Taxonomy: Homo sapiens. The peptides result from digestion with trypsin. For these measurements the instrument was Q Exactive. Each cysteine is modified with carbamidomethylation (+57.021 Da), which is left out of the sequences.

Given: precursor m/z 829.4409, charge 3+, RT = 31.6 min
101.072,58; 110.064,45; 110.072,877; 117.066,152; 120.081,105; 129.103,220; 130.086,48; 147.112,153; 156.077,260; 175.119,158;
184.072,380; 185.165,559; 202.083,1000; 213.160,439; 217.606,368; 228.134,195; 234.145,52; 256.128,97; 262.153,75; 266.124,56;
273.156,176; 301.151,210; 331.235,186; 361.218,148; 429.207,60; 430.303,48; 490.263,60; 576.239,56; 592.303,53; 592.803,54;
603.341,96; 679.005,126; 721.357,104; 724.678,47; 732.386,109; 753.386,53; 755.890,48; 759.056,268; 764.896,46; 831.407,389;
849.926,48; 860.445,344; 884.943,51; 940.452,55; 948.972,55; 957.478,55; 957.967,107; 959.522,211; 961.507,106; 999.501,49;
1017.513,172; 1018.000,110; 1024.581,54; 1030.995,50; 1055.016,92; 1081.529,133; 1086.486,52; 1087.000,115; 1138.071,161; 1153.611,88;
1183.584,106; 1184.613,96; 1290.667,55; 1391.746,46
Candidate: VILGAHQEVNLESHVQEIEVSR [probable, 90%]
PTMs: none; Elemental formula: C107H176N32O36; Monoisotopic mass: 2485.2925 Da; Precursor error: +3.4 ppm; Matched intensity: 35%; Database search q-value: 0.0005; From protein: Apolipoprotein(a) (LPA, P08519); Taxon: Homo sapiens; Neutral mass: 2485.301 Da
Ions assigned: 101.072: imm Q, 110.072: imm H, 175.119: y1, 185.165: a2, 213.160: b2, 262.153: y2, 266.124: internal-GAH, 361.218: y3, 490.263: y4, 592.303: y10^2, 592.803: y10^2+i, 603.341: y5, 732.386: y6, 755.890: b14-NH3^2, 860.445: y7, 959.522: y8, 1055.016: b19-NH3^2, 1183.584: y10